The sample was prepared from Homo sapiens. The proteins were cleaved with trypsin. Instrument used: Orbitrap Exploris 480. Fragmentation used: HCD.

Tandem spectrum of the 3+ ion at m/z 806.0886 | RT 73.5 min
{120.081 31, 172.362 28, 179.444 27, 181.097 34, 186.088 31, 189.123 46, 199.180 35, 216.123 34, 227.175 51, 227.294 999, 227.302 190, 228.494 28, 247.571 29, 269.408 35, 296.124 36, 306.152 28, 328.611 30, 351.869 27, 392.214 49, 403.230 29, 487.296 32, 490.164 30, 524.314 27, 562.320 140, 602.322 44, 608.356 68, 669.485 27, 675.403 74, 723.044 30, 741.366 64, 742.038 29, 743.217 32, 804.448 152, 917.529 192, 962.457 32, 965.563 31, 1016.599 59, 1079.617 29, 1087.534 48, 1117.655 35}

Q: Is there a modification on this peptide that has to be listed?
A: Yes: oxidation on M4.

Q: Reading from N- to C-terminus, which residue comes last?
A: K = lysine.

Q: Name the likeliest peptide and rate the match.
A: ILLM[Oxidation]DLNEEDPTVLELGITGSK (99%)

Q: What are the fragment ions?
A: 199.180 is a2; 227.175 is b2; 392.214 is y4; 487.296 is b4; 562.320 is y6; 602.322 is b5; 675.403 is y7; 804.448 is y8; 917.529 is y9; 1016.599 is y10; 1087.534 is b9; 1117.655 is y11

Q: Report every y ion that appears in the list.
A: y4, y6, y7, y8, y9, y10 and y11.

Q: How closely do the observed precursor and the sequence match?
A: That is an error of -0.6 ppm, since the calculated m/z is 806.0891.

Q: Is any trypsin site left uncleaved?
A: Missed cleavages: none.

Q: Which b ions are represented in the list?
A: b2, b4, b5 and b9.